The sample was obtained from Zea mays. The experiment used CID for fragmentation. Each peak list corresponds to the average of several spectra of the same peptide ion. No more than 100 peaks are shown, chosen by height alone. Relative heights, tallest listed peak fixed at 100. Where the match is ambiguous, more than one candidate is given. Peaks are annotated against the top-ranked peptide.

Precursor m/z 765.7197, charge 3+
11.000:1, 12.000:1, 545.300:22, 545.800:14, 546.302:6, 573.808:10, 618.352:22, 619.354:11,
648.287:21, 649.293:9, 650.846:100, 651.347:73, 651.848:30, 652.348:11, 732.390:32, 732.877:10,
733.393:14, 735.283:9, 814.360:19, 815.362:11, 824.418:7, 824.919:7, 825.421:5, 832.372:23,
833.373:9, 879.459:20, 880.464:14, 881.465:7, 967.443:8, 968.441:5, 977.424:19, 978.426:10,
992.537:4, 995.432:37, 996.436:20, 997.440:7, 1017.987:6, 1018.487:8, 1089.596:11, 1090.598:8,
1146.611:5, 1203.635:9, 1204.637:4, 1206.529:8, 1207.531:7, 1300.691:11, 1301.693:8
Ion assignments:
618.35  y6
732.39  y7 +N
879.46  y8 +F
992.54  y9 +L
1089.60  y10 +P
545.30  y10^2
1146.61  y11 +G
573.81  y11^2
1203.64  y12 +G
1300.69  y13 +P
650.85  y13^2
824.42  y16^2 +PSY
1017.99  y21^2
648.29  b7
832.37  b9 +PS
995.43  b10 +Y
1206.53  b13 +PGG
814.36  b9-18
977.42  b10-18
967.44  a10
545.80  y10^2+i
546.30  y10^2+2i
619.35  y6+i
649.29  b7+i
651.35  y13^2+i
651.85  y13^2+2i
652.35  y13^2+3i
733.39  y7+i
815.36  b9-18+i
824.92  y16^2+i
825.42  y16^2+2i
833.37  b9+i
880.46  y8+i
881.47  y8+2i
968.44  a10+i
978.43  b10-18+i
996.44  b10+i
997.44  b10+2i
1018.49  y21^2+i
1090.60  y10+i
1204.64  y12+i
1207.53  b13+i
1301.69  y13+i
Best hit: FLAGSGDPSYPGGPLFNPLGFGK (99%)
Modifications: none | Calculated monoisotopic mass: 2294.1372 Da | Bond coverage: 11 of 22 | Order not fixed by the main ion series: F1-L2, A3-D7, P8-S9, P18-K23